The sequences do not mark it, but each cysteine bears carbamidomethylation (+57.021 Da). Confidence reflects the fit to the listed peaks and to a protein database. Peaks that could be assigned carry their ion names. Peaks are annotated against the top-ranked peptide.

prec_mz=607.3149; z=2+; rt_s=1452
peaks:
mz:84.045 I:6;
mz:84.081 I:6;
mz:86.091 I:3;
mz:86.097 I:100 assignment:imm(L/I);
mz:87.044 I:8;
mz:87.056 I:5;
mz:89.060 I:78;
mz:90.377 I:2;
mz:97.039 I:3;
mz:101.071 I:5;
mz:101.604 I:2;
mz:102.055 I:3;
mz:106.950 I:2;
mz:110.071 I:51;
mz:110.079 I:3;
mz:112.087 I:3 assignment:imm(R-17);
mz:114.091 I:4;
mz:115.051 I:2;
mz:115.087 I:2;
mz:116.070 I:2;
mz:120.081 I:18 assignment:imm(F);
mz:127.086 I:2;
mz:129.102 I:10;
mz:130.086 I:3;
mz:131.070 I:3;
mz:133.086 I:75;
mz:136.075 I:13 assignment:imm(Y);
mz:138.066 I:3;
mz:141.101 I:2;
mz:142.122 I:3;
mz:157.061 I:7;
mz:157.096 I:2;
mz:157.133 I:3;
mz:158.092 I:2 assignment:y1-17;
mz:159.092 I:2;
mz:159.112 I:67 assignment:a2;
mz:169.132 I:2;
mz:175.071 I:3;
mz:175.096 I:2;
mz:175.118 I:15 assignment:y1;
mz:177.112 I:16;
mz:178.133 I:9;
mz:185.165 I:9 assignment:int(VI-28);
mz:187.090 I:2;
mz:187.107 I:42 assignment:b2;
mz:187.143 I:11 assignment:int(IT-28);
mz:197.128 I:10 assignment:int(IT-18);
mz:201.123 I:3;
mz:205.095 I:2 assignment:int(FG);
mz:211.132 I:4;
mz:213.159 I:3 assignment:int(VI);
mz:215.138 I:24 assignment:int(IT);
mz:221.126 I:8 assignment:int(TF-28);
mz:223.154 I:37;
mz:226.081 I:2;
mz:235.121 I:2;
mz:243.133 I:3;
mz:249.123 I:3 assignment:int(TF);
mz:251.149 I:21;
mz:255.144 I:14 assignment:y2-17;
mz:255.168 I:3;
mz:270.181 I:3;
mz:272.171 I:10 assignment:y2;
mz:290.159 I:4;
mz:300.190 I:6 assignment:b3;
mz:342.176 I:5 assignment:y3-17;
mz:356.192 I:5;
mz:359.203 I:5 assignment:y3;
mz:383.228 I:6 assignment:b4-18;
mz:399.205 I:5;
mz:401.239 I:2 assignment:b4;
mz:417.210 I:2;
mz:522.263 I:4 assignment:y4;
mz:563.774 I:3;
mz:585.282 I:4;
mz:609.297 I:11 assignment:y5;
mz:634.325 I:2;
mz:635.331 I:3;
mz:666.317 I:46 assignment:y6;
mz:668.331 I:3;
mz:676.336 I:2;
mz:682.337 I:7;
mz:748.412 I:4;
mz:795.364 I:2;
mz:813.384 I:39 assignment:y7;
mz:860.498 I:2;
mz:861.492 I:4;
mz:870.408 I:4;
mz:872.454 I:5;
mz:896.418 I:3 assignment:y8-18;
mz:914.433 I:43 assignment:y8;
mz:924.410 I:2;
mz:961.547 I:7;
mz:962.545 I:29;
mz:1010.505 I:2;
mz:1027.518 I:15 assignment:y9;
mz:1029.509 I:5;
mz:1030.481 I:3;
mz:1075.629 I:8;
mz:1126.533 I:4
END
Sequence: SVITFGSYSPR 99%
Mods: none
Elemental formula: C55H84N14O17
Error: +1.1 ppm
Bond coverage: 9 of 10
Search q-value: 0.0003
Observed mass: 1212.615 Da
Order taken from the database: S1-V2

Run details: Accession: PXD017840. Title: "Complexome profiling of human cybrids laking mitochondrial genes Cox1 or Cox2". The sample derives from Homo sapiens. Recorded for this sample: run type: fraction series; strain: 143B osteosarcoma-derived cybrid; genotype: lacking mitochondrial MT-CO2 (Cox2); extract: blue-native gel slice, in-gel tryptic digest; fraction: 32. The digest was prepared with trypsin. Fragment spectra were generated by HCD and measured on Q Exactive.